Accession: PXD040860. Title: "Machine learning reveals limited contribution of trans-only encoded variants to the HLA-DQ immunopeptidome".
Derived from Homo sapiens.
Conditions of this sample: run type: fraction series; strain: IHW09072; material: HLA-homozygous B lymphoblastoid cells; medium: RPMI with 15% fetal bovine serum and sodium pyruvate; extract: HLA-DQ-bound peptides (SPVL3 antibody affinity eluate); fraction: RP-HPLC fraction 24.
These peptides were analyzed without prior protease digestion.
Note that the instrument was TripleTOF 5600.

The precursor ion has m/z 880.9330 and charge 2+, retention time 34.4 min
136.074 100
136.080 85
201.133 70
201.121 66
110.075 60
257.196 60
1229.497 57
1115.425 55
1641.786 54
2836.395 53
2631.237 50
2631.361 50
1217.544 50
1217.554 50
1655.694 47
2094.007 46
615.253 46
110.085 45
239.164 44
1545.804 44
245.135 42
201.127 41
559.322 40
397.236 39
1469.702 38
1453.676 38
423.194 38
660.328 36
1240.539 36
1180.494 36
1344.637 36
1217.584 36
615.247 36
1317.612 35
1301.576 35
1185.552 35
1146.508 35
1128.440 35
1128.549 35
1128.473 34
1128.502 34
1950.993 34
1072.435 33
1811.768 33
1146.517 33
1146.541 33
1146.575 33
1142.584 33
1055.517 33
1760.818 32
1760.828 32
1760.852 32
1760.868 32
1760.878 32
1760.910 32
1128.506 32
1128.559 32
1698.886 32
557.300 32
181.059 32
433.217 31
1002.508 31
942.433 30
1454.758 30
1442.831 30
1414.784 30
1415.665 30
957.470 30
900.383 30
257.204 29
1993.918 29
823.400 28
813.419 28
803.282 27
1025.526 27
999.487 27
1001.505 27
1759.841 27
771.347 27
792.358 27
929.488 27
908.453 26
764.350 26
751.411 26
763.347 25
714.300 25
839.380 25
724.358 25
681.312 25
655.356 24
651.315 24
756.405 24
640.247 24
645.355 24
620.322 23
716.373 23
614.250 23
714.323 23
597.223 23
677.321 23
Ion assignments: y6 (615.247), y7 +V (714.300), y9 +DL (942.433), y11 +GF (1146.508), y12 +A (1217.544), y14 +VV (1415.665), b2 +FP (245.135), b11 (1146.575), b14 +GHE (1469.702), y6-H2O (597.223), y11-H2O (1128.502), p (1760.852)
Peptide candidates:
  FPTVVAGFDLVGHEDTG (0.90)
Mass error: +5.5 ppm; Share of listed intensity explained: 11%; Bond coverage: 8 of 16; Measured neutral mass: 1759.851 Da; Residues whose order the peaks leave open: F1-P2, G7-F8, D9-L10, G12-E14, D15-G17